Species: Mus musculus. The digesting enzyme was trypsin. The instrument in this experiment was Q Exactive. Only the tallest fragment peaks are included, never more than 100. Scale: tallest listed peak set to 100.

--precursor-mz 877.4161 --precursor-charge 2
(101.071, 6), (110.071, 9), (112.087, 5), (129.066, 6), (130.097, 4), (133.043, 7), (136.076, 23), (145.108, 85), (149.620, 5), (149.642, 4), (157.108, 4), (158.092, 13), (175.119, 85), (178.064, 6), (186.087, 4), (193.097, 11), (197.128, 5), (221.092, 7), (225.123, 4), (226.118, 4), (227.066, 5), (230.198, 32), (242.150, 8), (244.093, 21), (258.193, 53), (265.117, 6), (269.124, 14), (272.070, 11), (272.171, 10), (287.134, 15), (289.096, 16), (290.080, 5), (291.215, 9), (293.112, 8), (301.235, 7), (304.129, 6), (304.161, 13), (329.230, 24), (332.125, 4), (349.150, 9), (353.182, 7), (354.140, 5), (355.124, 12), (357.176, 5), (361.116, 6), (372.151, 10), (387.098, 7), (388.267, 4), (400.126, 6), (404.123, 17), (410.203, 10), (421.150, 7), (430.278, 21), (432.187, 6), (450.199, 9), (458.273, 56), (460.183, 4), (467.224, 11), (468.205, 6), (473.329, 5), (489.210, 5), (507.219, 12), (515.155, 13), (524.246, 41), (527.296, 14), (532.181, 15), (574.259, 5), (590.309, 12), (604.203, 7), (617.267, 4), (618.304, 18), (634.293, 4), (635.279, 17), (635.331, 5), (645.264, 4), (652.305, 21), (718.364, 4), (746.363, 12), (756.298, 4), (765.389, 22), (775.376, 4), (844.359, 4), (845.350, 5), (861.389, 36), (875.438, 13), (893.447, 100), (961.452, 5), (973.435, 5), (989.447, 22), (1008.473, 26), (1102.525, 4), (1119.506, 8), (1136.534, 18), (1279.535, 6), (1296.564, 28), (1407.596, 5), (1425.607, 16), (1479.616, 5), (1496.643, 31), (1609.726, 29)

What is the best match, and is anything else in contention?
- (itraq4)-LAEC(cam)QDQLQGYER (prob. 0.99)

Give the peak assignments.
101.071 imm(Q), 112.087 imm(R-NH3), 133.043 imm(C(cam)), 136.076 imm(Y), 145.108 cleaved tag, 157.108 y1-H2O, 158.092 y1-NH3, 175.119 y1, 186.087 int(QG), 193.097 int(GY-CO), 221.092 int(GY), 230.198 a1, 242.150 int(QL), 244.093 int(QD), 258.193 b1, 265.117 int(YE-CO), 272.070 int(EC(cam)-H2O), 287.134 y2-NH3, 289.096 int(C(cam)Q), 290.080 int(EC(cam)), 293.112 int(YE), 301.235 a2, 304.161 y2, 329.230 b2, 349.150 int(QGY), 357.176 int(DQL), 361.116 int(AEC(cam)), 372.151 int(QDQ), 404.123 int(C(cam)QD), 430.278 a3, 450.199 y3-NH3, 458.273 b3, 467.224 y3, 507.219 y4-NH3, 524.246 y4, 532.181 int(C(cam)QDQ), 590.309 a4, 618.304 b4, 634.293 y5-H2O, 635.279 y5-NH3, 652.305 y5, 718.364 a5, 746.363 b5, 765.389 y6, 844.359 b6-NH3, 861.389 b6, 875.438 y7-H2O, 893.447 y7, 961.452 a7, 989.447 b7, 1008.473 y8, 1102.525 b8, 1119.506 y9-NH3, 1136.534 y9, 1279.535 y10-NH3, 1296.564 y10, 1407.596 y11-H2O, 1425.607 y11, 1479.616 y12-NH3, 1496.643 y12

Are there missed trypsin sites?
There are none.

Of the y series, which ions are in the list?
y1, y2, y3, y4, y5, y6, y7, y8, y9, y10, y11 and y12.